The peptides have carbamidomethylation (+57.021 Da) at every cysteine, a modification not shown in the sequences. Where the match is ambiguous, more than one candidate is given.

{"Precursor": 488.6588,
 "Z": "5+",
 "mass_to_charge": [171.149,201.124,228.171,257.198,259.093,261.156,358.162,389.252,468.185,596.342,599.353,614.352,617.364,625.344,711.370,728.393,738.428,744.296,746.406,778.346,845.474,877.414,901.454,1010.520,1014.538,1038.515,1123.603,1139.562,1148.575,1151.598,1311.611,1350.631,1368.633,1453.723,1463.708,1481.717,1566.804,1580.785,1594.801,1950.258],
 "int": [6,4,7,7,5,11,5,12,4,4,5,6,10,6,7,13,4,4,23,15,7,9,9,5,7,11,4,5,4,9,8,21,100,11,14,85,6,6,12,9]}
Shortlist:
1) IGKRPADFEHTNDLVEEVKKN, 0.90
Modifications: none
Error: +0.9 ppm
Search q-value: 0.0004
Protein: Enoyl-CoA hydratase domain-containing protein 3, mitochondrial (ech-2, D1MN80)
Residues: 277-297
Organism: Caenorhabditis elegans
Ion assignments: 261.156 -> y2 | 389.252 -> y3 | 617.364 -> y5 | 746.406 -> y6 | 845.474 -> y7 | 738.428 -> b7 | 1014.538 -> b9 | 1151.598 -> b10 | 1481.717 -> b13 | 1594.801 -> b14 | 599.353 -> y5-H2O | 728.393 -> y6-H2O | 1463.708 -> b13-H2O | 1123.603 -> a10 | 1453.723 -> a13 | 1566.804 -> a14 | 228.171 -> int VK | 257.198 -> int KK | 259.093 -> int EE | 358.162 -> int VEE | 468.185 -> int HTND

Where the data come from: Species sampled: Caenorhabditis elegans. The sample: strain: syp-4::ha(ie29); gfp::cosa-1(meIs8); genotype: HA-tagged SYP-4, GFP-tagged COSA-1; material: meiotic nuclei from germline; time: young adult (48 hours after L1); medium: peptone-enriched nematode growth medium with E. coli OP50; treatment: bait: anti-HA antibody (SYP-4::HA); extract: anti-HA immunoprecipitation, in-gel digestion. Cleavage enzyme: chymotrypsin.